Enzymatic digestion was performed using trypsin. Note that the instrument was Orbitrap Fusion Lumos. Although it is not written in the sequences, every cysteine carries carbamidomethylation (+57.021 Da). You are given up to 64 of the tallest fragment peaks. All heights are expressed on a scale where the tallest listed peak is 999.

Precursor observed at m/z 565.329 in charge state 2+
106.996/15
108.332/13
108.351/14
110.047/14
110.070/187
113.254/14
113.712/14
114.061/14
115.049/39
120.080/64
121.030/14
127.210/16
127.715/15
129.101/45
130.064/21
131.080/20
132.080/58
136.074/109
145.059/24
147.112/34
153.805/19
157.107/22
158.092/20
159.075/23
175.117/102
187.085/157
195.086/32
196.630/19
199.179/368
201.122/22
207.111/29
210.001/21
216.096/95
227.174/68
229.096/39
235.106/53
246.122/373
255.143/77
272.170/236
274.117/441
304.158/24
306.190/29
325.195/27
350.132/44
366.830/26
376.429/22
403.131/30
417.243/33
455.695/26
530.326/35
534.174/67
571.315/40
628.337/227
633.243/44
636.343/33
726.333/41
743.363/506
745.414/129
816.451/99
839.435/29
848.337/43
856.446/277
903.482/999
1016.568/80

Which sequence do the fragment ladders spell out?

Precursor neutral mass is 1128.643 Da (m/z 565.329, charge state 2+).

Start at 19.018 (water plus a proton) and follow the y series from the C-terminus:
y1 175.117: +156.099 = R
y2 304.158: +129.041 = E
y3 417.243: +113.085 = L/I
y4 530.326: +113.083 = L/I
y6 745.414: +215.088 = a mass that would fit N + T, or Q + S
y7 816.451: +71.037 = A
y8 903.482: +87.031 = S
y9 1016.568: +113.086 = L/I
Taking the last y ion from MH+ leaves 113.08 = L/I

Together the steps give LLSA[gap 215.088]LLER, with each open stretch written as its mass. Each L may be isoleucine.

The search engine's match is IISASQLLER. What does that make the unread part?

215.088 Da is SQ, whose residues add up to 215.091.
The whole peptide comes to 1128.650 Da, against 1128.643 measured.

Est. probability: 99%
Peak annotations: 157.11 (y1-H2O), 158.09 (y1-NH3), 175.12 (y1), 199.18 (a2), 227.17 (b2), 304.16 (y2), 417.24 (y3), 530.33 (y4), 745.41 (y6), 816.45 (y7), 903.48 (y8), 1016.57 (y9)
Further peaks fit a co-eluting peptide: SWIDGGLEPR [z=2] - 272.17 (y2), 274.12 (b2), 571.32 (y5), 628.34 (y6), 743.36 (y7), 856.45 (y8)